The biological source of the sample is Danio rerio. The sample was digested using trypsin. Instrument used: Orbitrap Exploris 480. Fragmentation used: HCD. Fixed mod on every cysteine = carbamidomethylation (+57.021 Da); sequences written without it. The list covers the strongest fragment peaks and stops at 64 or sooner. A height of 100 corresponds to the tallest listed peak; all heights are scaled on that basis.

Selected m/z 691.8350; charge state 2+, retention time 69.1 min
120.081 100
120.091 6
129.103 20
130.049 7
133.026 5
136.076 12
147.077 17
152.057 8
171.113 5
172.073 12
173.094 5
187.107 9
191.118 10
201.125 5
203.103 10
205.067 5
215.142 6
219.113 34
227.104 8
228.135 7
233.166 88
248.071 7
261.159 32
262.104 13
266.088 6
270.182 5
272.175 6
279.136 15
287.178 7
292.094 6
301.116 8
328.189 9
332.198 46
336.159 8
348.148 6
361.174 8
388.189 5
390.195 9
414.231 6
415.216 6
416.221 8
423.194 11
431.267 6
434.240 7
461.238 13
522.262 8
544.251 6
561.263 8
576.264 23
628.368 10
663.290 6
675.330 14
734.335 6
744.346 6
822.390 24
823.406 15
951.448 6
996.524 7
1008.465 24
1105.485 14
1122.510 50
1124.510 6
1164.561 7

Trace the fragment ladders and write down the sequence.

A neutral mass of 1381.655 Da follows from the precursor at m/z 691.8350 with charge 2+.

The y series goes from the C-terminus, and its starting value is water plus a proton (19.018):
y? 390.195: +371.177 = an unresolved gap
y? 461.238: +71.043 = A
y? 576.264: +115.026 = D
y? 675.330: +99.066 = V
y? 822.390: +147.060 = F
y? 951.448: +129.058 = E
y? 1008.465: +57.017 = G
Subtracting the last y ion from MH+: 374.20 = an unresolved gap

b ladder as read from the N-terminus, with a proton (1.007) as the base:
b2 261.159: +260.152 = a gap (could be F + L/I, in either order)
b? 561.263: +300.104 = a gap (could be H + Y, or N + W, in either order)
b? 1122.510: +561.247 = an unresolved gap
Difference between MH+ less water and the last b ion: 242.14 = a gap (could be E + L/I, or K + N, in either order)

Between the cleavages of b 261.159 and y 1008.465, by the precursor mass: 114.05 = N
Between the cleavages of b 1122.510 and y 390.195, by the precursor mass: 129.03 = E

Partial sequence: [260.152]NGEFVDAE[242.14].

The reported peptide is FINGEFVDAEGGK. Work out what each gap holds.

Gap 260.152 -> FI (260.152)
Gap 242.14 -> GGK (242.138)
Peptide mass: 1381.651 Da (calculated).

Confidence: 99%
Explained peaks:
- imm F, 120.081
- y1-H2O, 129.103
- internal NG, 172.073
- y2-NH3, 187.107
- internal IN, 228.135
- a2, 233.166
- b2, 261.159
- internal NGE, 301.116
- y4, 390.195
- y5, 461.238
- b5-NH3, 544.251
- b5, 561.263
- y6, 576.264
- y7, 675.330
- y8, 822.390
- y9, 951.448
- y10, 1008.465
- b10-NH3, 1105.485
- b10, 1122.510